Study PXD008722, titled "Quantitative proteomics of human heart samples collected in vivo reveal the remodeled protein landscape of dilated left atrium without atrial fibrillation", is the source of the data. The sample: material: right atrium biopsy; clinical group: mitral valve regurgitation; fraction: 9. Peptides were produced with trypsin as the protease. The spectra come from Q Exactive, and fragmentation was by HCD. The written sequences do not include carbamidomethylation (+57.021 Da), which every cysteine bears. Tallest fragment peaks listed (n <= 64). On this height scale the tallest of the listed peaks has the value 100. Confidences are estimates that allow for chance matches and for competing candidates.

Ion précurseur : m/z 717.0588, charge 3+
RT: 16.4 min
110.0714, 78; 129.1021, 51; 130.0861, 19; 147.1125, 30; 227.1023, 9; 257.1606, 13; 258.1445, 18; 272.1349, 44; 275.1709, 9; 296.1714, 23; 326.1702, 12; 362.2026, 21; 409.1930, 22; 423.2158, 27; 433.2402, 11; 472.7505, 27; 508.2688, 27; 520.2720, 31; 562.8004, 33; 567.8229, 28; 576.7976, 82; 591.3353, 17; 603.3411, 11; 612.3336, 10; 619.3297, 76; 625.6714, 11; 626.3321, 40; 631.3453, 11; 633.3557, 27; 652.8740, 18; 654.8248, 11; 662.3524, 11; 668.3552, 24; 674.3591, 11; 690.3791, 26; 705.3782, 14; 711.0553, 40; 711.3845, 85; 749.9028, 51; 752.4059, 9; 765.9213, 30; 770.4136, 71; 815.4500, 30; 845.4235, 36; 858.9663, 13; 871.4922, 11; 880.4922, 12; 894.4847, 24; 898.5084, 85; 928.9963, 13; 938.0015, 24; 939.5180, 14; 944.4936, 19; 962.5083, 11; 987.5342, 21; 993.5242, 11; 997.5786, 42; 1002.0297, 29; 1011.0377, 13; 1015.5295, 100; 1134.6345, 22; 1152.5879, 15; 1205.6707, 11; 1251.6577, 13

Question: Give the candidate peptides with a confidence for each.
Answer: RDHPLPEVAHVKHLSASQK (99%)

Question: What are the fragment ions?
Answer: 1015.5295 b9, 711.3845 prec-NH3+++, 898.5084 y8, 576.7976 b10++, 110.0714 imm(H), 619.3297 b5, 770.4136 y7, 129.1021 y1-H2O, 749.9028 b13-H2O++, 272.1349 b2, 997.5786 y9, 626.3321 b11++, 711.0553 prec-H2O+++, 845.4235 b7, 520.2720 y5, 765.9213 y14++, 815.4500 b14++, 147.1125 y1, 1002.0297 b18++, 567.8229 y10++, 423.2158 b7++, 508.2688 b9++, 472.7505 b8++, 633.3557 y6, 690.3791 b12++, 894.4847 b16++, 938.0015 b17++, 409.1930 b3, 1134.6345 y10, 362.2026 y3, 987.5342 a9, 130.0861 y1-NH3, 944.4936 b8, 652.8740 y12++, 258.1445 y2-NH3, 591.3353 a5, 1152.5879 b10, 939.5180 y17++, 928.9963 b17-H2O++, 858.9663 b15++, 1251.6577 b11, 257.1606 y2-H2O, 880.4922 y8-H2O, 326.1702 internal PEV, 993.5242 b18-NH3++, 433.2402 y4, 603.3411 y11++, 1205.6707 y11, 275.1709 y2, 752.4059 y7-H2O, 227.1023 internal PE